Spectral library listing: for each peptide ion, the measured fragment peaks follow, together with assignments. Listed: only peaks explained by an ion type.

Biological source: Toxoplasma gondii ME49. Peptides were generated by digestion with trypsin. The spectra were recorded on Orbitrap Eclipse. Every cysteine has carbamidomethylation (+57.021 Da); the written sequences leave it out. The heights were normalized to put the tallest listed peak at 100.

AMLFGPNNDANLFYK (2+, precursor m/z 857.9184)
120.08 18% <imm F>, 129.10 8% <y1-H2O>, 130.09 5% <y1-NH3>, 147.11 14% <y1>, 175.09 40% <a2>, 203.08 100% <b2>, 212.10 5% <internal PN>, 233.17 14% <internal LF-CO>
261.16 5% <internal LF>, 310.18 30% <y2>, 316.17 48% <b3>, 441.17 6% <internal PNND>, 457.25 22% <y3>, 570.33 11% <y4>, 589.78 5% <y10-NH3^2+>, 598.29 19% <y10^2+>
626.80 8% <y11^2+>, 684.37 11% <y5>, 755.41 19% <y6>, 870.43 14% <y7>, 984.48 15% <y8>, 985.48 17% <y8 isotope>, 1098.52 9% <y9>, 1178.56 6% <y10-NH3>
1195.57 25% <y10>, 1235.57 9% <y11-NH3>, 1236.57 14% <y11-NH3 isotope>, 1252.60 41% <y11>, 1399.66 11% <y12>
Estimated probability: 99%